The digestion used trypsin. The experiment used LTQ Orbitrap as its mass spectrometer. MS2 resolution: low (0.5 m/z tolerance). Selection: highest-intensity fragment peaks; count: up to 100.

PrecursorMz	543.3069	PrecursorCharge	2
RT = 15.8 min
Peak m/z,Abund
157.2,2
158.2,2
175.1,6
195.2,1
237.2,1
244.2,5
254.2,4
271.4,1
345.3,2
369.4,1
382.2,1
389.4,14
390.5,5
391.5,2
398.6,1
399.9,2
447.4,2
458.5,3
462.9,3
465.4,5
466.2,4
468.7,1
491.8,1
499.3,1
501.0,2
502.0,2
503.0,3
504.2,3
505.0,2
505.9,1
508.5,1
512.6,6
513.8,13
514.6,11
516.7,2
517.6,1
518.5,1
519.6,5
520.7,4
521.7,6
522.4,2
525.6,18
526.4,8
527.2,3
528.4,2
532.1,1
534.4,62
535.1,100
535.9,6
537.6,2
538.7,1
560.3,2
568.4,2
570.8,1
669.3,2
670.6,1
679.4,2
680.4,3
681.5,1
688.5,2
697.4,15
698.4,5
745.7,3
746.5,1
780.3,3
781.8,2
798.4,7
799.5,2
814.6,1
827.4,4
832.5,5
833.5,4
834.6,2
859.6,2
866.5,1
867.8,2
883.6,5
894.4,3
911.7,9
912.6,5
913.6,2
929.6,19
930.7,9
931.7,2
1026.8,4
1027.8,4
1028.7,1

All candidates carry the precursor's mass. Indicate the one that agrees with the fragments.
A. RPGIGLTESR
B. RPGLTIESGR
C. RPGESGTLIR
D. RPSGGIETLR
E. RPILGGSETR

(D)
The matched b and y ions number 8 for A, 7 for B, 10 for C, 15 for D and 9 for E.

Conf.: secure
Peak labels: y1 175.1, b2 254.2, y3 389.4, y3 isotope 390.5, y9²⁺ 465.4, p-H2O²⁺ 534.4, b6 568.4, b7-NH3 680.4, b7-NH3 isotope 681.5, y6 688.5, b7 697.4, b7 isotope 698.4, y7 745.7, y7 isotope 746.5, b8-H2O 780.3, b8 798.4, b8 isotope 799.5, y8 832.5, a9 883.6, b9-NH3 894.4, b9 911.7, y9 929.6, y9 isotope 930.7